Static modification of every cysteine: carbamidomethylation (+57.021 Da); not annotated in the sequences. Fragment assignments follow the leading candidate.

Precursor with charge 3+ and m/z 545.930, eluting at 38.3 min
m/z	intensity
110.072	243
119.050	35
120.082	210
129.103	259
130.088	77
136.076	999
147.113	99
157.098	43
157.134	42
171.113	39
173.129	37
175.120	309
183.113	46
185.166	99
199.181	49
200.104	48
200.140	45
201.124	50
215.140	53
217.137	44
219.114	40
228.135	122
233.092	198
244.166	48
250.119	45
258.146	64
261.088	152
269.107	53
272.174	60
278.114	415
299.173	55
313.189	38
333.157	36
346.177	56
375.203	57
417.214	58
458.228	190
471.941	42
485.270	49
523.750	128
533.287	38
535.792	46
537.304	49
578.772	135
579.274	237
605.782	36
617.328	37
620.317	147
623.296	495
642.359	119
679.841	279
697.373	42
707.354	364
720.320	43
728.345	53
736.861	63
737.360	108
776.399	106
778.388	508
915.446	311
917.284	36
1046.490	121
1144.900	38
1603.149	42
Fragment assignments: 175.120 is y(1) +R; 620.317 is y(6); 707.354 is y(7) +S; 778.388 is y(8) +A; 915.446 is y(9) +H; 458.228 is y(9) 2+; 1046.490 is y(10) +M; 523.750 is y(10) 2+; 623.296 is y(12) 2+ +AQ; 679.841 is y(13) 2+ +L; 736.861 is y(14) 2+ +N; 278.114 is b(2) +YN; 728.345 is y(14)-NH3 2+; 261.088 is b(2)-NH3; 578.772 is b(11)-H2O 2+; 250.119 is a(2); 129.103 is GV-CO internal; 157.098 is GV internal; 200.104 is AQ internal; 200.140 is NL-CO internal; 228.135 is NL internal; 258.146 is TGV internal; 269.107 is MH internal; 299.173 is NLA internal; 313.189 is LAQ internal; 110.072 is Imm-H; 136.076 is Imm-Y; 737.360 is y(14) 2+ 13C
Assignment: YNLAQMHASGTGVMR
Match probability: 0.99
Monoisotopic mass: 1634.7657 Da; Bond coverage: 9 of 14; Measured neutral mass: 1634.768 Da; Residues the ladder does not order: A4-Q5, G10-M14

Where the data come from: Organism: Homo sapiens. Fragment ions were generated by HCD.